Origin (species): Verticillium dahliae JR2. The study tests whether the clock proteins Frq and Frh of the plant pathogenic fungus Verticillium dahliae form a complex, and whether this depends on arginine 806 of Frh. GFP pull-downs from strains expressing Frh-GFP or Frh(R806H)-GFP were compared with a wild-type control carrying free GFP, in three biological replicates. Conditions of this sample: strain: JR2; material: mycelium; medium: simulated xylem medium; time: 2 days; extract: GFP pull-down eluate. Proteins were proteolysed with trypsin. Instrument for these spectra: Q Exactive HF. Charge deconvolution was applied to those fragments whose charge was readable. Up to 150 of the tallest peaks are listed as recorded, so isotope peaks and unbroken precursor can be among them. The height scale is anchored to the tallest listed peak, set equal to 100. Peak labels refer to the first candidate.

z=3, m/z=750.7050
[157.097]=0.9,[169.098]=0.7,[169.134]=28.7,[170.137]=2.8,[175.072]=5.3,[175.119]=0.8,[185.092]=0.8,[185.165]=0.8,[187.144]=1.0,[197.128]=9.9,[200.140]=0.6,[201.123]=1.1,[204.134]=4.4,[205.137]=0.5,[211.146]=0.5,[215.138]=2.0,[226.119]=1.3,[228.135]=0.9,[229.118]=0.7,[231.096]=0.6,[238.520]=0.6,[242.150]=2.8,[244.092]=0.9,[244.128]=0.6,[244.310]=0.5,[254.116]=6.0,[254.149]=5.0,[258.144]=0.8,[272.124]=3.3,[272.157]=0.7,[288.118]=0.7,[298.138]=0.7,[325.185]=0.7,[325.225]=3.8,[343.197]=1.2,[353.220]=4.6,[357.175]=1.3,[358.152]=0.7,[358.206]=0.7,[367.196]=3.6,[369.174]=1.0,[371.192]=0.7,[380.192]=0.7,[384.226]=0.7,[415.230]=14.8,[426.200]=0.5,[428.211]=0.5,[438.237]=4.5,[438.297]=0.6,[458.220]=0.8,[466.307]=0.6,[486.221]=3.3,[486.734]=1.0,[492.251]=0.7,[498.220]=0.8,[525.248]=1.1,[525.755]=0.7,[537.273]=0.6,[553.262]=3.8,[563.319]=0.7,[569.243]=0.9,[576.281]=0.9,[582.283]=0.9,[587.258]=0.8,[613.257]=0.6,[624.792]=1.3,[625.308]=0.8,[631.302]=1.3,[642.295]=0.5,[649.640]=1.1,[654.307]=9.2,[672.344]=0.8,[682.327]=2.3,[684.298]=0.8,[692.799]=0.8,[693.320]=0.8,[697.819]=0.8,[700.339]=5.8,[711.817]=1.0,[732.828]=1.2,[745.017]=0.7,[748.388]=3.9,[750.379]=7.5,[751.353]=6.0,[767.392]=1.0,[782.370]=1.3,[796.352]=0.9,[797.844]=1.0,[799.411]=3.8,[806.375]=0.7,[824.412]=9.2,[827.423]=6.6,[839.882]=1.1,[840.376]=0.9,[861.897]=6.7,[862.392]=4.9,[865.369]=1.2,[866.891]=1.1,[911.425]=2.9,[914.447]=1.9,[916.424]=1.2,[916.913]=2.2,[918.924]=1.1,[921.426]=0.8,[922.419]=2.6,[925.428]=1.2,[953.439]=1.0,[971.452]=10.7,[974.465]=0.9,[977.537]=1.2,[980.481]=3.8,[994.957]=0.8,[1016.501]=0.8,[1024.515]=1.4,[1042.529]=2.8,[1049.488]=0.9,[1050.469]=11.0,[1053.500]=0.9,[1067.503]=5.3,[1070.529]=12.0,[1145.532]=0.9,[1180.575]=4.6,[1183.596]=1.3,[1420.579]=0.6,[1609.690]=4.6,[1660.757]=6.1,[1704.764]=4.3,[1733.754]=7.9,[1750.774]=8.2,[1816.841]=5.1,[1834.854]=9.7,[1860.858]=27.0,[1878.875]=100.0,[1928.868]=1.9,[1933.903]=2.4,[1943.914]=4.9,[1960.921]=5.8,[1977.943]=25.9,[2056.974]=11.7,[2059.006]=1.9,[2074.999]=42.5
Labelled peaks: 204.134 y2 +GK, 367.196 y3 +Y, 438.237 y4 +A, 553.262 y5 +D, 654.307 y6 +T, 767.392 y7 +L, 824.412 y8 +G, 1067.503 y10 +QD, 1180.575 y11 +L, 358.152 b3 +YGH, 587.258 b5 +QT, 700.339 b6 +L, 799.411 b7 +V, 914.447 b8 +D, 971.452 b9 +G, 1070.529 b10 +V, 1183.596 b11 +L, 921.426 y9-H2O, 922.419 y9-NH3, 1049.488 y10-H2O, 1050.469 y10-NH3, 525.248 y10-H2O^2, 582.283 y11-NH3^2, 569.243 b5-H2O, 682.327 b6-H2O, 782.370 b7-NH3, 953.439 b9-H2O, 1053.500 b10-NH3, 672.344 a6, 1042.529 a10, 745.017 p-NH3^3, 205.137 y2 M+1
ID: YGHQTLVDGVLQDGLTDAYGK [very strong, 99%]
Modifications: none | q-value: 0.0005 | From protein: acetyl-CoA C-acetyltransferase (BJF96_g4310, A0A2J8ECN1) | Measured neutral mass: 2249.093 Da | Order taken from the database: Y1-H3, Q4-T5, Q12-D13, G20-K21